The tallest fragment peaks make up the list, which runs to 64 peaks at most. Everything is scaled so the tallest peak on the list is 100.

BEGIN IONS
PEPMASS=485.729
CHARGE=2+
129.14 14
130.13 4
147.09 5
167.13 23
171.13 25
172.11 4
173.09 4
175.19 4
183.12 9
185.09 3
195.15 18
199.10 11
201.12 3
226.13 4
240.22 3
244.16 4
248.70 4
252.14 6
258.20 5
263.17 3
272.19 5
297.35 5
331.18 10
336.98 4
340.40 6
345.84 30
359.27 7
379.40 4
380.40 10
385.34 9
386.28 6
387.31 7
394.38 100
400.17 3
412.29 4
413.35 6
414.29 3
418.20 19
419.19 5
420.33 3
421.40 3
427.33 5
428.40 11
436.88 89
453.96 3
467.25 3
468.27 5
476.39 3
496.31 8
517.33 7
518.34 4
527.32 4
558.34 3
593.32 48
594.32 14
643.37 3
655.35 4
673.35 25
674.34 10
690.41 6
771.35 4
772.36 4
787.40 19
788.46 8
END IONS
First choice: LS(ph)PPHSPR (99%)
Molecular formula: C39H64N13O14P
Intensity explained: 36%
Protein's organism: Homo sapiens
Precursor neutral mass: 969.443 Da
Residues the ladder does not order: L1-S2
Peaks accounted for: [(175.19, "y1"), (272.19, "y2"), (359.27, "y3"), (496.31, "y4"), (593.32, "y5"), (690.41, "y6"), (345.84, "y6++"), (673.35, "y6-NH3"), (380.40, "y7-H3PO4++"), (183.12, "b2-H3PO4"), (263.17, "b2-H2O"), (436.88, "precursor-H3PO4++"), (674.34, "y6-NH3 isotope")]

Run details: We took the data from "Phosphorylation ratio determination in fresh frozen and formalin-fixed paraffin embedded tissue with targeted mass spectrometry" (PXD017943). The sample comes from Homo sapiens. Recorded for this sample: material: fresh frozen brain tissue; clinical group: normal brain. Tandem mass spectra were obtained on Orbitrap Fusion Lumos. Expect fragment mass errors of up to 0.5 m/z.